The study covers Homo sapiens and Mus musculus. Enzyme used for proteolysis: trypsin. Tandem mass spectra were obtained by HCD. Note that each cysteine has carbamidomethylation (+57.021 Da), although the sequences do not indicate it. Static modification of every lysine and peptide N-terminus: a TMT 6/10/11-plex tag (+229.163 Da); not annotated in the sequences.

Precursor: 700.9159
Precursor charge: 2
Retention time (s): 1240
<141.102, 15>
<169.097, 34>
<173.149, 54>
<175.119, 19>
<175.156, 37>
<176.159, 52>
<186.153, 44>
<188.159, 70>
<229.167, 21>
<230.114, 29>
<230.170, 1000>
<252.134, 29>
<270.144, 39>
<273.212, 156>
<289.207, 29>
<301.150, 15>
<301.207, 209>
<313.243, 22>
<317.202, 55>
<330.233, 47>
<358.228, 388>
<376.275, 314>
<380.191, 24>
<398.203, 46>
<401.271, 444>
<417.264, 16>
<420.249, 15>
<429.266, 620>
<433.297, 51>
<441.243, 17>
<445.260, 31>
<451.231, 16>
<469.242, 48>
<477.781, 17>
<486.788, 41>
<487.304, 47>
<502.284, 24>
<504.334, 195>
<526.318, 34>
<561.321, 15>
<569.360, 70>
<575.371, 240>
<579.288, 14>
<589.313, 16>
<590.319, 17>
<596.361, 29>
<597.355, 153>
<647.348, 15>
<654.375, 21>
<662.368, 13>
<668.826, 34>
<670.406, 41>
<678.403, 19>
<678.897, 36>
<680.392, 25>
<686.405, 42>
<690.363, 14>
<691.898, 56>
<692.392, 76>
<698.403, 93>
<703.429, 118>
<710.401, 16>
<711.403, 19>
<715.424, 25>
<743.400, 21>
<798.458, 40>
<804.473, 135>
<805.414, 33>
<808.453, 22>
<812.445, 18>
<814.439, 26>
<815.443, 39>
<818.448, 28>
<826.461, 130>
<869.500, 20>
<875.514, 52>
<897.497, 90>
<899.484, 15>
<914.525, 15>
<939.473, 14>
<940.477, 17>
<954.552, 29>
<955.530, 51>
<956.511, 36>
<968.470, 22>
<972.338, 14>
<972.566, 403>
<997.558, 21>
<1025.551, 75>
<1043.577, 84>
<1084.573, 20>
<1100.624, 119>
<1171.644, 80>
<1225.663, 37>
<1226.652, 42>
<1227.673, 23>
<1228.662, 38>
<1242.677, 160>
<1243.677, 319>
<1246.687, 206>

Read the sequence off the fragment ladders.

The precursor at m/z 700.9159, charge 2+, has a neutral mass of 1399.817 Da.

In the y series, reading runs from the C-terminus and begins at water plus a proton (19.018):
y1 376.275: +357.257 = K(+229.16)
y2 504.334: +128.059 = Q
y3 575.371: +71.037 = A
y4 703.429: +128.058 = Q
y5 804.473: +101.044 = T
y6 875.514: +71.041 = A
y7 972.566: +97.052 = P
y? 1100.624: +128.058 = tentatively Q, or A + G, order unknown
Beyond the last y ion, up to the whole peptide (MH+): 300.20 = A with the terminal +229.16

b series, N-terminal end first, starting from the mass of a proton (1.007):
b1 301.207: +300.200 = A with the terminal +229.16
b2 358.228: +57.021 = G
b3 429.266: +71.038 = A
b4 526.318: +97.052 = P
b5 597.355: +71.037 = A
b6 698.403: +101.048 = T
b7 826.461: +128.058 = Q
b8 897.497: +71.036 = A
b9 1025.551: +128.054 = Q
The whole peptide (MH+ - H2O) lies 357.26 above the last b ion, matching K(+229.16)

Result: AGAPATQAQK, 1399.819 Da (calculated).

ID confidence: 0.99
Fragment ions: 376.275 y1 +K, 504.334 y2 +Q, 575.371 y3 +A, 703.429 y4 +Q, 804.473 y5 +T, 875.514 y6 +A, 972.566 y7 +P, 486.788 y7²⁺, 1100.624 y9 +GA, 301.207 b1 +A, 358.228 b2 +G, 429.266 b3 +A, 526.318 b4 +P, 597.355 b5 +A, 698.403 b6 +T, 826.461 b7 +Q, 897.497 b8 +A, 1025.551 b9 +Q, 487.304 y2-NH3, 686.405 y4-NH3, 954.552 y7-H2O, 477.781 y7-H2O²⁺, 680.392 b6-H2O, 808.453 b7-H2O, 273.212 a1, 330.233 a2, 401.271 a3, 569.360 a5, 670.406 a6, 869.500 a8, 997.558 a9, 141.102 internal AP-CO, 169.097 internal AP, 230.114 internal TQ, 252.134 internal PAT-H2O, 270.144 internal PAT, 301.150 internal ATQ, 398.203 internal PATQ, 469.242 internal PATQA, 230.170 whole tag